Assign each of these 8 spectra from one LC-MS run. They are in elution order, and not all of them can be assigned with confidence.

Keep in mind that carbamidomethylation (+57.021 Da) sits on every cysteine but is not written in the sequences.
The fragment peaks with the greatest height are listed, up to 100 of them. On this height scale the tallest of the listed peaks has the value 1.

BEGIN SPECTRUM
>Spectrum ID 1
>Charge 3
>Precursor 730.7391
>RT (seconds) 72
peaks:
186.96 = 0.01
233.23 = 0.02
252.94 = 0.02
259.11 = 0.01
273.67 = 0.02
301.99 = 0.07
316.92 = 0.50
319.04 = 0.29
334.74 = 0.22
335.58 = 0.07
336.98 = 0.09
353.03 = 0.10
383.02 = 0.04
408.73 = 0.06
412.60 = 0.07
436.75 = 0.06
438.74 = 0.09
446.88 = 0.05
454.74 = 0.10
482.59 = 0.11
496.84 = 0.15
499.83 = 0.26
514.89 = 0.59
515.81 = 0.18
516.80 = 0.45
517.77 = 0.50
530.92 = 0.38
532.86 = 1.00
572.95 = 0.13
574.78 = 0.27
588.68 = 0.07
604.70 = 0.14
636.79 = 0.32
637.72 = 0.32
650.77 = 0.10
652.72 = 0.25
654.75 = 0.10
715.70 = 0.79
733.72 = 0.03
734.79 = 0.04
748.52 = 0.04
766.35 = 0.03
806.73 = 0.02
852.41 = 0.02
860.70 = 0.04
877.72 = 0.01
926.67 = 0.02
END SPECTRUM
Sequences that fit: unknown
Neutral mass: 2189.195 Da

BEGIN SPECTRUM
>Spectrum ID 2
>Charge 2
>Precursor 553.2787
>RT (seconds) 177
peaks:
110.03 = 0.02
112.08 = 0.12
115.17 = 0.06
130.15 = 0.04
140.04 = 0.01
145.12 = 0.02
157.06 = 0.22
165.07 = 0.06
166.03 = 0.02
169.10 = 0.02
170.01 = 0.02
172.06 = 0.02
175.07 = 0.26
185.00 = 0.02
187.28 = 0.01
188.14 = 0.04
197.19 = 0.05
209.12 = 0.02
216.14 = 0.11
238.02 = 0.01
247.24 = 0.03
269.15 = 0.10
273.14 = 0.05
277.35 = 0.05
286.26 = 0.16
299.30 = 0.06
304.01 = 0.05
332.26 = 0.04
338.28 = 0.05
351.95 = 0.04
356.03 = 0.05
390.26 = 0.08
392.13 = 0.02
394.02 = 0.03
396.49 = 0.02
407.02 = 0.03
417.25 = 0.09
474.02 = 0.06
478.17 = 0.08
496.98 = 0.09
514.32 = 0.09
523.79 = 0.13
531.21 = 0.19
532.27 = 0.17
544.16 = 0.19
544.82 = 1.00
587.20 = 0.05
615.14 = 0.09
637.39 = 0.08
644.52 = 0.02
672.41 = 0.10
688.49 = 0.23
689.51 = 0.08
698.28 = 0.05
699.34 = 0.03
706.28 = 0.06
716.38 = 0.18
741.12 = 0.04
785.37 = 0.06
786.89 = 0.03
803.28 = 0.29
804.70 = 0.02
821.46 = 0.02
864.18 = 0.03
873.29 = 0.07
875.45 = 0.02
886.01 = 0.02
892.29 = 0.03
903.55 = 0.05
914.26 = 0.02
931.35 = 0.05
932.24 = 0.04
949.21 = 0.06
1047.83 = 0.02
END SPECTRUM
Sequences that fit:
* RGWNTTSQR [near certain, 99%]
Modified residues: none
Neutral mass: 1104.543 Da
Order not fixed by the main ion series: R1-G2
Annotation: [(157.06, "y1-H2O"), (175.07, "y1"), (197.19, "b2-NH3"), (286.26, "y2-NH3"), (390.26, "y3"), (514.32, "b4"), (544.16, "precursor-H2O++"), (615.14, "b5"), (698.28, "b6-H2O"), (706.28, "y6"), (716.38, "b6"), (785.37, "b7-H2O"), (803.28, "b7"), (892.29, "y7")]

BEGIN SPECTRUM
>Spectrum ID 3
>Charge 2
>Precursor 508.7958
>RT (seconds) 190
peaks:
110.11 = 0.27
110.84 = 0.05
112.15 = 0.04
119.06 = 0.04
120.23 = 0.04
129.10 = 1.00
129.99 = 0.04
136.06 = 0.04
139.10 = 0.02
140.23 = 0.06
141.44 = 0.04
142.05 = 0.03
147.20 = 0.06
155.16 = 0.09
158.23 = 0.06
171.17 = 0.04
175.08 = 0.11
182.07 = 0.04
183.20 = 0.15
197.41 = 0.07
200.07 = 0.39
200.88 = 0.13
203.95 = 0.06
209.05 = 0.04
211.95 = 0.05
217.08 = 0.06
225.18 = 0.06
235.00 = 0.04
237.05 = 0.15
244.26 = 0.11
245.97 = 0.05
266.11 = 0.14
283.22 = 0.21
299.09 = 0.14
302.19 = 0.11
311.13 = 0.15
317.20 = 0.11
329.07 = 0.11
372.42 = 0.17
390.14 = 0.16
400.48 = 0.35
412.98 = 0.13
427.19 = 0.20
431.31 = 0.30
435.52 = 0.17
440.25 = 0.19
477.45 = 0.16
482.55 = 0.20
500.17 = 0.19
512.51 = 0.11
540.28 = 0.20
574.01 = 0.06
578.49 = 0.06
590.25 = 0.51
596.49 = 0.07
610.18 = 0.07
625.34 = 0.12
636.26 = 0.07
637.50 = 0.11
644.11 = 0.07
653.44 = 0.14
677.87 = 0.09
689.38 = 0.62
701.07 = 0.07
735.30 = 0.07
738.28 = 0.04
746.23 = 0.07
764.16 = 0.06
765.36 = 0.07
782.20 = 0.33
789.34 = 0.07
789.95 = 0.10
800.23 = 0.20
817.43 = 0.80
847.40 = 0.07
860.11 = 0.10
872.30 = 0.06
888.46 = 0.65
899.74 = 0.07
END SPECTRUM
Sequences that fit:
* KAQVLSAGSR [near certain, 99%]
Modified residues: none
Neutral mass: 1015.577 Da
Order not fixed by the main ion series: A7-S9
Annotation: [(175.08, "y1"), (182.07, "b2-H2O"), (200.07, "b2"), (311.13, "b3-NH3"), (390.14, "y4"), (427.19, "b4"), (540.28, "b5"), (590.25, "y6"), (689.38, "y7"), (738.28, "b8-NH3"), (817.43, "y8"), (888.46, "y9")]

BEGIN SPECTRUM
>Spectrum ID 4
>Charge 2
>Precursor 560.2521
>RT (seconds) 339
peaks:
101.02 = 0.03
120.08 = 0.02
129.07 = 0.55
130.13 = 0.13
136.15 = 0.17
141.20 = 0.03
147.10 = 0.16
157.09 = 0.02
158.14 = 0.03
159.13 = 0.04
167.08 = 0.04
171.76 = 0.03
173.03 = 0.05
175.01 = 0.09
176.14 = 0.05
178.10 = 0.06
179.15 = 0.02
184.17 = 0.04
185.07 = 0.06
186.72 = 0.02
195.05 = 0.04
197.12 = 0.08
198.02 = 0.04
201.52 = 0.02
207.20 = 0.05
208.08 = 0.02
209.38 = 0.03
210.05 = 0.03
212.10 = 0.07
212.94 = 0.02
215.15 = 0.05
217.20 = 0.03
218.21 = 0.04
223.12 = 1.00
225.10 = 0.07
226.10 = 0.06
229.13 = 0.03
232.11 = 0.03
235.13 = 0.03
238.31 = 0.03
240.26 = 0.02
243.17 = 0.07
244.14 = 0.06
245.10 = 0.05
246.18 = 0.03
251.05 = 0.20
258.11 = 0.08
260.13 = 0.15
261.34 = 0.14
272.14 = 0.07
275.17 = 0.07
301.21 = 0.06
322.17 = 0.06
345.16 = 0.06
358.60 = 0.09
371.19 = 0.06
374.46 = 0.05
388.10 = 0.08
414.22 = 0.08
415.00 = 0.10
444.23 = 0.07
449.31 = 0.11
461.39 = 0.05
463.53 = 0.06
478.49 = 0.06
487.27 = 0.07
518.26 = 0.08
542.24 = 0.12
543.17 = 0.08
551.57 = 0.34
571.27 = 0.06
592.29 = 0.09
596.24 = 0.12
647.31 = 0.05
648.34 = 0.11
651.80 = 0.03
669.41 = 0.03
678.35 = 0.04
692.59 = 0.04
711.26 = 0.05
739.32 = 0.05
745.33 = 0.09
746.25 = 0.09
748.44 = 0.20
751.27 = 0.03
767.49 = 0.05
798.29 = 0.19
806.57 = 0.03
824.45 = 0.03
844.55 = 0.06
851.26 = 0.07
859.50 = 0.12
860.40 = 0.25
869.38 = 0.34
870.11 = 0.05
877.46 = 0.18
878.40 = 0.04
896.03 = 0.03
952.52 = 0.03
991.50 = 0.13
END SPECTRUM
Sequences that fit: unidentified
Neutral mass: 1118.490 Da

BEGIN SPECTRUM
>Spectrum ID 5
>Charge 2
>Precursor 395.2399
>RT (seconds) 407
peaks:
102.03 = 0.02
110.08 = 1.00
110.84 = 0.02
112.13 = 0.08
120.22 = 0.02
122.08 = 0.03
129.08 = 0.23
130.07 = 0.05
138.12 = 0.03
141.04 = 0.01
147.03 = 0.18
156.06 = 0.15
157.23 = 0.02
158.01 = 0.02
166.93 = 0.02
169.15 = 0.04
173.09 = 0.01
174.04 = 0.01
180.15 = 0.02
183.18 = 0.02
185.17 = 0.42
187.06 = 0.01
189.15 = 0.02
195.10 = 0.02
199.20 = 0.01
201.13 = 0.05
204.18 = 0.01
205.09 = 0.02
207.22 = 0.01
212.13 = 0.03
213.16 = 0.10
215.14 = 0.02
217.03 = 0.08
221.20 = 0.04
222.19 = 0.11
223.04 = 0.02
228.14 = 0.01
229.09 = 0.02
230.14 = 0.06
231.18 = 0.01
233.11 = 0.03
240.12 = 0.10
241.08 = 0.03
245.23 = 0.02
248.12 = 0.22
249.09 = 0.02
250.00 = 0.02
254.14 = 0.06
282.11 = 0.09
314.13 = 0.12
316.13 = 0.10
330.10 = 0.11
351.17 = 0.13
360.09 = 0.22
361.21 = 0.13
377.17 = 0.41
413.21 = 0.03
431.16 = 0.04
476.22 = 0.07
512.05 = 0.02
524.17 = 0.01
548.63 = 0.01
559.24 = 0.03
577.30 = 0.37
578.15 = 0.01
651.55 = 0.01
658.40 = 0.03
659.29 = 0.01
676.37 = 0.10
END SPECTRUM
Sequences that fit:
* LVTDLTK [very likely, 95%]
Modified residues: none
Neutral mass: 788.465 Da
Order not fixed by the main ion series: none
Annotation: [(129.08, "y1-H2O"), (147.03, "y1"), (185.17, "a2"), (195.10, "b2-H2O"), (213.16, "b2"), (230.14, "y2-H2O"), (248.12, "y2"), (314.13, "b3"), (361.21, "y3"), (476.22, "y4"), (559.24, "y5-H2O"), (577.30, "y5"), (578.15, "y5 M+1"), (658.40, "y6-H2O"), (676.37, "y6")]

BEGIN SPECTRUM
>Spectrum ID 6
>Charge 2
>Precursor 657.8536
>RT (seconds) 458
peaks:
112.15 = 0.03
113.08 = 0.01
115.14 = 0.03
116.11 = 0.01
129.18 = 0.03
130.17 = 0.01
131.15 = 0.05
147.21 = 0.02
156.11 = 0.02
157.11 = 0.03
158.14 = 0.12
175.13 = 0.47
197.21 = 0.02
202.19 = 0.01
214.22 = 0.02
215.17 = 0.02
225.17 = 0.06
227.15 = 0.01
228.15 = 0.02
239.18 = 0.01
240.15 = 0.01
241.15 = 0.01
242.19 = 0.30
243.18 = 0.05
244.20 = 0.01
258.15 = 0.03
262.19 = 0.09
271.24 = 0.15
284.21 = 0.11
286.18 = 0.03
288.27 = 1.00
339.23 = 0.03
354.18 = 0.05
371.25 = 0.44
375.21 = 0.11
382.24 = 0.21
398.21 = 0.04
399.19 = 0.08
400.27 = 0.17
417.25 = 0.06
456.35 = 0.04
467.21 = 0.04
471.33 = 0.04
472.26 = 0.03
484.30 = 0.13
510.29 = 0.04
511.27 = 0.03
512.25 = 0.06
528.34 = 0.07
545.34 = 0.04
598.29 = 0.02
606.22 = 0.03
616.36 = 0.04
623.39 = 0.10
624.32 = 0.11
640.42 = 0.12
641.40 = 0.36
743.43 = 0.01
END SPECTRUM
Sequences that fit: no reliable match
Neutral mass: 1313.693 Da

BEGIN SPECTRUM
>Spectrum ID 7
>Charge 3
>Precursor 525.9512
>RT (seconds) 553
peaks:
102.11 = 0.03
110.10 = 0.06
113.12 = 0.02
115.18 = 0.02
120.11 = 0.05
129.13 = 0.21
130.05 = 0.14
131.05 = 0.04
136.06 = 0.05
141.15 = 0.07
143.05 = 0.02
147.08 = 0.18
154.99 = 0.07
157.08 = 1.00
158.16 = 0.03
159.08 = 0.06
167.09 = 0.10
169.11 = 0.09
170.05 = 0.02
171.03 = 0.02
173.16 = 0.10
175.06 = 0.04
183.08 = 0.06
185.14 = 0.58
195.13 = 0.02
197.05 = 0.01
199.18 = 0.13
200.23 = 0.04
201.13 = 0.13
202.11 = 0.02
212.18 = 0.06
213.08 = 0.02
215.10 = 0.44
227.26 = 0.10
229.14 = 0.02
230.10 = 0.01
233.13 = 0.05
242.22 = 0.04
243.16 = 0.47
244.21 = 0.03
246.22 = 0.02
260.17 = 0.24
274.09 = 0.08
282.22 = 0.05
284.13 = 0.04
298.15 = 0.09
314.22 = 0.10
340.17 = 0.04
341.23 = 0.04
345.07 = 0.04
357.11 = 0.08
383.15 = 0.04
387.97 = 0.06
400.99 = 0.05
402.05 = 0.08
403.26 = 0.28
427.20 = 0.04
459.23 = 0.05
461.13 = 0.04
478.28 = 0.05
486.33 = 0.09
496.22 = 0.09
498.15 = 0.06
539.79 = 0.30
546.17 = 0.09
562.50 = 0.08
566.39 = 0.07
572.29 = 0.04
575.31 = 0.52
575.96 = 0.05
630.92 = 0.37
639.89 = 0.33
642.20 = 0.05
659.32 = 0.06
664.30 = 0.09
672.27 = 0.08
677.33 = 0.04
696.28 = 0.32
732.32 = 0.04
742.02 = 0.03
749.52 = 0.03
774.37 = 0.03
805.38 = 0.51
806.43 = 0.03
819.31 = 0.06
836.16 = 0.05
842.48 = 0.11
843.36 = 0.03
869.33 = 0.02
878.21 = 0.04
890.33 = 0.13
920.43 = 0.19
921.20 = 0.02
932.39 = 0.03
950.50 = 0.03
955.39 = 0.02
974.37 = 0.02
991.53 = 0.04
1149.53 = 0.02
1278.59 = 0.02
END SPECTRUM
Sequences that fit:
* LAIEGTIIM[Oxidation]SENLR [long shot, 35%]
* another sequence or form [likely, 65%]
Neutral mass: 1574.832 Da
Annotation: [(157.08, "a2 or y1-H2O"), (167.09, "b2-H2O"), (175.06, "y1"), (185.14, "b2"), (298.15, "b3"), (402.05, "y3"), (427.20, "b4"), (496.22, "y8++"), (575.31, "y10++"), (630.92, "y11-H2O++"), (639.89, "y11++"), (696.28, "y12++"), (991.53, "y8"), (1149.53, "y10"), (1278.59, "y11")]

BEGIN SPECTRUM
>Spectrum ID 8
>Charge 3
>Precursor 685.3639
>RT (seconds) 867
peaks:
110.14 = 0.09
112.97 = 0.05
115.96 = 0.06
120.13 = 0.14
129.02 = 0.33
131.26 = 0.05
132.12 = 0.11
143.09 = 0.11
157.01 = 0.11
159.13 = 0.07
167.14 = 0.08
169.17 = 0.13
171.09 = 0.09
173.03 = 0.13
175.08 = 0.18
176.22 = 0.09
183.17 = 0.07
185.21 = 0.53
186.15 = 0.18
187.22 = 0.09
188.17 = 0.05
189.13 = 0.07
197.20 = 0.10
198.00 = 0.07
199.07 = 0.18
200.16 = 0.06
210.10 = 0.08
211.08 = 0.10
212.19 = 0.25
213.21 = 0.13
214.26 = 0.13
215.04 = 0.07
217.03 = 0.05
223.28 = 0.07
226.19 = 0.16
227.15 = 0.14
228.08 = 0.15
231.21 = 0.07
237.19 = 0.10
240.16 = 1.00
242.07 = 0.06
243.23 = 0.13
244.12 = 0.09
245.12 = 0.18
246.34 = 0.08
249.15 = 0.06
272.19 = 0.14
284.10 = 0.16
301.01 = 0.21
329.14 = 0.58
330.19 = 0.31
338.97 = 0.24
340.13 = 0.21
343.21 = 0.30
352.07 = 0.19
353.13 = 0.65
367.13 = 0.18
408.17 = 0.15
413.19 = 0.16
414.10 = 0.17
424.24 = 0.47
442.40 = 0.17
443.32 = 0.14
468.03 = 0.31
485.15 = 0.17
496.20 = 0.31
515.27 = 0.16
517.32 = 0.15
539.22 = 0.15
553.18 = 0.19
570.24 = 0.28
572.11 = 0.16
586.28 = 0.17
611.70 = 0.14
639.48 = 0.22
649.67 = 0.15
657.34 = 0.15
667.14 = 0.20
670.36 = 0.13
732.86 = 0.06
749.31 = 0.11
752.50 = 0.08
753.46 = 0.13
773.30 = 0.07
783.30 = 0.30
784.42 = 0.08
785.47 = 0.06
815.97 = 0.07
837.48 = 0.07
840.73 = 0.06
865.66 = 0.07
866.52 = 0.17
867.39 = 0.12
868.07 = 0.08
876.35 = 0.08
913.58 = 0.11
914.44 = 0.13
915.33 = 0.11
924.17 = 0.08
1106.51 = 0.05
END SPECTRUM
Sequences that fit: no reliable match
Neutral mass: 2053.070 Da

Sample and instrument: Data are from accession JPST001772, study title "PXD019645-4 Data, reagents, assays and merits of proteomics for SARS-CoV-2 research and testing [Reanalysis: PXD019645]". Cell lysates digested, fractionated, analysed by LC-MS/MS on an Orbitrap Fusion Lumos. Proteins were proteolysed with trypsin. Analysis was carried out on Orbitrap Fusion Lumos. Fragments were measured at unit resolution, so match them within 0.5 m/z.